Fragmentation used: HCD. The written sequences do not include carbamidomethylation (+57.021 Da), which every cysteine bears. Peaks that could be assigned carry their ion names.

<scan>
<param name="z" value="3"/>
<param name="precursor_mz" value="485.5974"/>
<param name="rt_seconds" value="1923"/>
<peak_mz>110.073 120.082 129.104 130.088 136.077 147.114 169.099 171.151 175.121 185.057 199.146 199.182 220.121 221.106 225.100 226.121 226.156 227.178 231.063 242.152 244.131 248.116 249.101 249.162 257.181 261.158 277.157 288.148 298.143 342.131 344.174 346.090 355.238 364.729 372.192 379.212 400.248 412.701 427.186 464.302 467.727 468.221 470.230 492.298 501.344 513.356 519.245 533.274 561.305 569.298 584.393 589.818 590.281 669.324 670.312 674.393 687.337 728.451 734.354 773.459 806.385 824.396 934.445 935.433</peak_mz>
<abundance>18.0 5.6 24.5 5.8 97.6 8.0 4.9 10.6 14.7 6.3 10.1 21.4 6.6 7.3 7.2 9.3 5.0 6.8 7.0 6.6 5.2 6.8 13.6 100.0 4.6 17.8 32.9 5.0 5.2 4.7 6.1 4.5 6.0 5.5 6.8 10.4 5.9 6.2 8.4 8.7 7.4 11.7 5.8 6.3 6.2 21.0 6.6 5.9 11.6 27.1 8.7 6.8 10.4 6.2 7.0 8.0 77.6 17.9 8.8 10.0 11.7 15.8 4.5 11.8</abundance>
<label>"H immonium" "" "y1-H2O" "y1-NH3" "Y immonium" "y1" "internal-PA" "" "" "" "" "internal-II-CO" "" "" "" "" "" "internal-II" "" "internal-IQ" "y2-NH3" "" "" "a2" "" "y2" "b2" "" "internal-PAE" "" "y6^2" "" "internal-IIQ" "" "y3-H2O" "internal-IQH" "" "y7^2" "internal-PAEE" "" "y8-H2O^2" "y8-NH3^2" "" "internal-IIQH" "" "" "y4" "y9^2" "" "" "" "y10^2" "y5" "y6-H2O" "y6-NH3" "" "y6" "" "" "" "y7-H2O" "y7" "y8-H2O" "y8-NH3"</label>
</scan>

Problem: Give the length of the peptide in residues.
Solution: Peptide length = 12 residues.

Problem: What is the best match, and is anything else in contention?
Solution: LYIIQHPAEENK 0.99

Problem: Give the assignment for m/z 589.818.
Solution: m/z: 589.818 | Ion: y10^2 | Description: the last 10 residues (IIQHPAEENK), charge 2+

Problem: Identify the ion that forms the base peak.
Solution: m/z 249.162 is identified as a2, representing the first 2 residues (LY), charge 1+, minus CO.

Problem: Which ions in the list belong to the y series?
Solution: y1, y2, y4, y5, y6, y7, y9 and y10.